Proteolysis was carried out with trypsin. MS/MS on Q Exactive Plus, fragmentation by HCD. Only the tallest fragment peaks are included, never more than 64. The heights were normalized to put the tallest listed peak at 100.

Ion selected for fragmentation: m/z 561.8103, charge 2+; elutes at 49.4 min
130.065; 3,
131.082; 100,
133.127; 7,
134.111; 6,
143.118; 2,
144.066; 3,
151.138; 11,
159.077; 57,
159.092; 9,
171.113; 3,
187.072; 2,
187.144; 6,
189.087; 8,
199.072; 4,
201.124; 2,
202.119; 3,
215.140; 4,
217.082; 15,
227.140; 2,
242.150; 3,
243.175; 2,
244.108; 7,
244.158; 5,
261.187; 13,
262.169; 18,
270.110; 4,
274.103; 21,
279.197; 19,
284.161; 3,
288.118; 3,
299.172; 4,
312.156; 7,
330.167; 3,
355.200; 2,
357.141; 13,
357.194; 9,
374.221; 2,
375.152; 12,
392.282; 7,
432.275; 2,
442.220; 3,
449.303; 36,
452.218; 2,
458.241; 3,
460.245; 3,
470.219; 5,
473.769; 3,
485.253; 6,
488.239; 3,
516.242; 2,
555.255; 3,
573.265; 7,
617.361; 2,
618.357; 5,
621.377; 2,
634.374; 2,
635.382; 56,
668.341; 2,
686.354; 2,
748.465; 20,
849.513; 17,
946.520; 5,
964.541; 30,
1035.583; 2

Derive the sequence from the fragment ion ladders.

Taking the precursor at m/z 561.8103 with its charge of 2+, we get a neutral mass of 1121.606 Da.

y ladder (C-terminus first), start = water + proton (19.018):
y1 151.138: +132.120 = K(+4.03)
y2 279.197: +128.059 = Q
y3 392.282: +113.085 = L/I
y4 449.303: +57.021 = G
y5 635.382: +186.079 = W
y6 748.465: +113.083 = L/I
y7 849.513: +101.048 = T
y8 964.541: +115.028 = D
y9 1035.583: +71.042 = A
The whole peptide (MH+) lies 87.03 above the last y ion, matching S

From a start of one proton (1.007), the b ions read from the N-terminal end:
b2 159.077: +158.070 = tentatively A + S, or G + T, order unknown
b3 274.103: +115.026 = D
b4 375.152: +101.049 = T
b5 488.239: +113.087 = L/I

For the matched peptide, SADTLWGIQK(+4.03), the calculated mass is 1121.602 Da. The steps do not tell L from I, so the letters chosen there are not shown by the ladders.

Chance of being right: 99%
Assignments:
y1+ 151.138
y2+ 279.197
y3+ 392.282
y4+ 449.303
y5+ 635.382
y6+ 748.465
y7+ 849.513
y8+ 964.541
y9+ 1035.583
b2+ 159.077
b3+ 274.103
b4+ 375.152
b5+ 488.239
y1-H2O+ 133.127
y1-NH3+ 134.111
y2-H2O+ 261.187
y2-NH3+ 262.169
y4-NH3+ 432.275
y5-NH3+ 618.357
y8-H2O++ 473.769
b4-H2O+ 357.141
a2+ 131.082
internal GI-CO 143.118
internal GI 171.113
internal AD 187.072
internal TL-CO 187.144
internal DT-CO 189.087
internal DT-H2O 199.072
internal TL 215.140
internal DT 217.082
internal IQ 242.150
internal WG 244.108
internal ADT-H2O 270.110
internal ADT 288.118
internal GIQ 299.172
internal DTL-H2O 312.156
internal DTL 330.167
internal LWG 357.194
internal TLWG 458.241
internal WGIQ 485.253
internal DTLW 516.242
imm W 159.092